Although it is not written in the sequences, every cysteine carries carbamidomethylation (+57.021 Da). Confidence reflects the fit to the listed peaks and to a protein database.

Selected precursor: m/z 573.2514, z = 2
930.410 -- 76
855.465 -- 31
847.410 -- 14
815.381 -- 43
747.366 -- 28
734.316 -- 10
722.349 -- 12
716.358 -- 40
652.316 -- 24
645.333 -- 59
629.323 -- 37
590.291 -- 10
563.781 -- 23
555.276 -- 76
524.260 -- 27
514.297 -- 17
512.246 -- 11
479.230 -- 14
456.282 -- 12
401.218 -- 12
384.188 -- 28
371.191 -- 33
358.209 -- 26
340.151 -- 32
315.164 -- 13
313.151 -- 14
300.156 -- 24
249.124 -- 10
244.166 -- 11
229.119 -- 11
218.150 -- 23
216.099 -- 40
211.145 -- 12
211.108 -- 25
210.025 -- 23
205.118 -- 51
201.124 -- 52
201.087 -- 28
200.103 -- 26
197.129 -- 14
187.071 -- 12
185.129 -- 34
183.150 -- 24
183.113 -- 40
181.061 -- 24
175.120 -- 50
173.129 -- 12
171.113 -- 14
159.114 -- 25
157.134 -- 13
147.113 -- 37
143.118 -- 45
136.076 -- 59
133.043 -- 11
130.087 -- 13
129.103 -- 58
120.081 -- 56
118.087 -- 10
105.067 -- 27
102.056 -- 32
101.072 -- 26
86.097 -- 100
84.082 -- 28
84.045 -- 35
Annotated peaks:
m/z 175.120: y1
m/z 524.260: y3
m/z 652.316: y4
m/z 815.381: y5
m/z 930.410: y6
m/z 216.099: b2
m/z 84.045: immonium Q-NH3
m/z 101.072: immonium Q
m/z 136.076: immonium Y
Assignment: SQDYQYWR
Posterior probability: 0.99
Lower-ranked matches: none
PTMs: none | Formula: C52H68N14O16 | Monoisotopic mass: 1144.4938 Da | Mass error: -4.8 ppm | Matched intensity: 20% | Cleavages seen: 5 of 7 | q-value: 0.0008 | Precursor neutral mass: 1144.488 Da

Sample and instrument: Species sampled: Verticillium dahliae JR2. Sample conditions: strain: JR2; material: mycelium; medium: potato dextrose medium; time: 72 h growth; extract: GFP-Trap affinity pull-down. Enzymatic digestion was performed using trypsin. For these measurements the instrument was Q Exactive HF. These are deconvoluted peaks, so an ion of higher charge, the precursor included, can appear at its 1+ m/z.